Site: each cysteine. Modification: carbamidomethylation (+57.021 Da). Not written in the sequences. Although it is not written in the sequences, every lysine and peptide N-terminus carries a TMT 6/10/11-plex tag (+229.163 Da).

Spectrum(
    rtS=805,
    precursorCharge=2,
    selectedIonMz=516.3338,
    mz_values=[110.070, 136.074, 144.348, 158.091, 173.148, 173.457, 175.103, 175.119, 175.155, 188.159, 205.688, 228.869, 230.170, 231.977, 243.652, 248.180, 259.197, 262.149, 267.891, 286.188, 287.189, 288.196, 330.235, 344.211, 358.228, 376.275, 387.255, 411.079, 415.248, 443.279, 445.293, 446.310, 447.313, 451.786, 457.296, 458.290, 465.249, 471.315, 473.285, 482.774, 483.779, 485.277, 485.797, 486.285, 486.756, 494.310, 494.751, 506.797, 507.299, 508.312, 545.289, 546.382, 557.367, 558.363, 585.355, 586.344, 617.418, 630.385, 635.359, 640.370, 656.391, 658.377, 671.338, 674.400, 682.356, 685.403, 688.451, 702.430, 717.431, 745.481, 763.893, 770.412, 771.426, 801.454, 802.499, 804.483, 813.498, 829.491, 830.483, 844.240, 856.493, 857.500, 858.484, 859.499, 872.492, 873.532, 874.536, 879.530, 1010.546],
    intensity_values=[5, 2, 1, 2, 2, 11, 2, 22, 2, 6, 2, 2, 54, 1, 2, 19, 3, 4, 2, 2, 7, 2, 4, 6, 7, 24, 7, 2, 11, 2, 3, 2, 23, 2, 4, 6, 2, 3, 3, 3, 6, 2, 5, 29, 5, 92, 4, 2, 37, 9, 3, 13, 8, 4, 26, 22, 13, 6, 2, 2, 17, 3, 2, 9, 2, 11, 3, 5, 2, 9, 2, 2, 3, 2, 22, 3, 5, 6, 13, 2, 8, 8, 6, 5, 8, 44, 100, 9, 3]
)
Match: GGAAVAK - very strong, 99%
PTMs: only the fixed ones
Chemical formula: C40[13C]8H84N10[15N]2O12
Theoretical neutral mass: 1030.6541 Da
Error: -1.0 ppm
Intensity explained: 29%
Backbone bonds with an ion: 6 of 6
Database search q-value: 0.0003
Measured neutral mass: 1030.653 Da
Stretches of unproven order: none
Identified fragments: 230.17 -> tag ion, 259.20 -> a1, 287.19 -> b1, 344.21 -> b2, 376.28 -> y1, 387.26 -> a3, 415.25 -> b3, 447.31 -> y2, 458.29 -> a4, 486.29 -> b4, 546.38 -> y3, 585.36 -> b5, 617.42 -> y4, 656.39 -> b6, 688.45 -> y5, 745.48 -> y6

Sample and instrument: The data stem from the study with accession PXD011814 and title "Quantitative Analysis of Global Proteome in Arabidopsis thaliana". Material from Arabidopsis thaliana was analysed. Sample details: material: seedling. The peptides come from proteins digested with trypsin. Tandem mass spectra were obtained on Q Exactive by means of HCD fragmentation.